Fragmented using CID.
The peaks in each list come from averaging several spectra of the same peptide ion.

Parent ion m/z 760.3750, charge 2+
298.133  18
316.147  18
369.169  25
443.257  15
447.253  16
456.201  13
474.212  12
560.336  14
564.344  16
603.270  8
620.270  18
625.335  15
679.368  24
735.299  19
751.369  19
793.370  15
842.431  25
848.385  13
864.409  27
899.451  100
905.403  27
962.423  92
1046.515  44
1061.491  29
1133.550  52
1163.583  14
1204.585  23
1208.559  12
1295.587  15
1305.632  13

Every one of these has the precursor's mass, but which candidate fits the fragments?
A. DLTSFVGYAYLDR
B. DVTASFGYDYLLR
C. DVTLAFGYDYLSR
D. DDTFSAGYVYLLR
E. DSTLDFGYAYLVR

B, DVTASFGYDYLLR. In terms of matched b and y ions, the counts are 0 for A, 10 for B, 3 for C, 1 for D and 0 for E.

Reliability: confident
Fragment ions: y4 = 564.344, y5 = 679.368, y6 = 842.431, y7 = 899.451, y8 = 1046.515, y9 = 1133.550, y10 = 1204.585, y11 = 1305.632, b3 = 316.147, b5 = 474.212, b3-H2O = 298.133, b4-H2O = 369.169, b5-H2O = 456.201, b6-H2O = 603.270